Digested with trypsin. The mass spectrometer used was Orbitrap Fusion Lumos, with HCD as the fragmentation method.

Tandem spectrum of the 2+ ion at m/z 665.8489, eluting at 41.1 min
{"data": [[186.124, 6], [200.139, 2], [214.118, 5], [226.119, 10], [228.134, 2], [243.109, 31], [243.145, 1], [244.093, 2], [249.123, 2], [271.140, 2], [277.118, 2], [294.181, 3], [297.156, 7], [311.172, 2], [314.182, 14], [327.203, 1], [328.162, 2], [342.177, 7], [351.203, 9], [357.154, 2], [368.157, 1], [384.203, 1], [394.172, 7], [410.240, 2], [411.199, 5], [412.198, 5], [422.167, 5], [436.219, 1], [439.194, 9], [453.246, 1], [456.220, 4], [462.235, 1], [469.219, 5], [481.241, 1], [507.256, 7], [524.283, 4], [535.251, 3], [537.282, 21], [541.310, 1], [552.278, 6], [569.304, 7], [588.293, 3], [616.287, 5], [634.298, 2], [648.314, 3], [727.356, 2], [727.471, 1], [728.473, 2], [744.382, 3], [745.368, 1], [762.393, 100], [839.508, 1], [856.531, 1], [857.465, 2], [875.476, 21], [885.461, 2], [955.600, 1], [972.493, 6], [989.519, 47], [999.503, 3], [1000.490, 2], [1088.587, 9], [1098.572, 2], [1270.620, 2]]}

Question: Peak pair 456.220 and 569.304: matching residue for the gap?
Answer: The spacing comes out at 113.084. That corresponds to leucine or isoleucine (L/I), residue mass 113.084.

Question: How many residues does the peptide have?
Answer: Residues: 12.

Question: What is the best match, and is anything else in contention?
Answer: AGNVNLPQWGFK
Chance of being right: 99%
Other possibilities: none

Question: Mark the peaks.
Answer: 186.124 internal NV-28, 200.139 internal NL-28, 214.118 internal NV, 226.119 internal PQ, 228.134 internal NL, 243.109 b3, 271.140 internal GNV, 294.181 y2, 314.182 a4, 327.203 internal VNL, 328.162 internal NVN, 342.177 b4, 351.203 y3, 412.198 internal PQW, 439.194 b5-17, 453.246 internal NLPQ, 456.220 b5, 469.219 internal PQWG, 537.282 y4, 541.310 a6, 552.278 b6-17, 569.304 b6, 616.287 internal PQWGF, 648.314 y5-17, 745.368 y6-17, 762.393 y6, 875.476 y7, 972.493 y8-17, 989.519 y8, 1088.587 y9

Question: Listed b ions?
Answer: b3, b4, b5 and b6.